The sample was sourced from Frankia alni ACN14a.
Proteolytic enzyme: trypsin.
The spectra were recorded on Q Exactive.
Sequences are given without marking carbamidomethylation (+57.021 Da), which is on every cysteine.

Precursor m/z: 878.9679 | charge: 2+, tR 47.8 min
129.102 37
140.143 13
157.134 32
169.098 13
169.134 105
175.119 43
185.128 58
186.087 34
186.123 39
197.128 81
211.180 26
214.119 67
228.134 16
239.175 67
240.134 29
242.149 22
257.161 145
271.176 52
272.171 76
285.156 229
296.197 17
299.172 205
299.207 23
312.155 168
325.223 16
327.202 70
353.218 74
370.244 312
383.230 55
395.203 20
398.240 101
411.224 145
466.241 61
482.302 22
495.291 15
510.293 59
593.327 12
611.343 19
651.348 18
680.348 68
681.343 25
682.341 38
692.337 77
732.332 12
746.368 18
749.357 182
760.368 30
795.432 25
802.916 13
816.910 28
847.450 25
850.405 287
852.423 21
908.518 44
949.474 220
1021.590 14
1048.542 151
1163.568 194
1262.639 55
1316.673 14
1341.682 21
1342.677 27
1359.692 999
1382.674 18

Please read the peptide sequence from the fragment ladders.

Precursor record: m/z 878.9679 | charge 2+ | neutral mass 1755.921 Da.

y series, read from the C-terminus, beginning at water plus a proton (19.018):
y1 175.119: +156.101 = R
y3 395.203: +220.084 = a mass that would fit G + Y
y4 466.241: +71.038 = A
y6 692.337: +226.096 = a mass that would fit E + P
y7 749.357: +57.020 = G
y8 850.405: +101.048 = T
y9 949.474: +99.069 = V
y10 1048.542: +99.068 = V
y11 1163.568: +115.026 = D
y12 1262.639: +99.071 = V
y13 1359.692: +97.053 = P
The whole peptide (MH+) lies 397.24 above the last y ion, matching unidentified residues

Reading the b ions from the N-terminus, with a proton (1.007) as the start:
b2 185.128: +184.121 = a mass that would fit A + L/I
b3 242.149: +57.021 = G
b4 299.172: +57.023 = G
b5 398.240: +99.068 = V
b6 495.291: +97.051 = P

That gives [184.121]GGVPVDVVTG[226.096]A[220.084]R; these steps do not settle the rest.

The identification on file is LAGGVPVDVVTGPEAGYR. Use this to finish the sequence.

184.121 Da is LA, whose residues add up to 184.121.
226.096 Da is PE, whose residues add up to 226.095.
220.084 Da is GY, whose residues add up to 220.085.
The whole peptide comes to 1755.916 Da, against 1755.921 measured.

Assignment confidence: 99%
Ion assignments: {"1359.692": "y13", "370.244": "a5", "850.405": "y8", "285.156": "int(AGGV)", "949.474": "y9", "299.172": "b4", "1163.568": "y11", "749.357": "y7", "312.155": "int(PVD)", "1048.542": "y10", "411.224": "int(VPVD)", "169.134": "int(VP-CO)", "398.240": "b5", "197.128": "int(VP)", "692.337": "y6", "353.218": "int(GVPV)", "680.348": "y13^2", "214.119": "int(GGV)", "466.241": "y4", "510.293": "int(PVDVV)", "185.128": "b2", "1262.639": "y12", "271.176": "a4", "175.119": "y1", "186.087": "int(AGG)", "157.134": "a2", "1342.677": "y13-H2O iso1", "242.149": "b3", "1341.682": "y13-H2O", "395.203": "y3", "611.343": "int(PVDVVT)", "296.197": "int(VPV)", "495.291": "b6", "732.332": "y7-NH3"}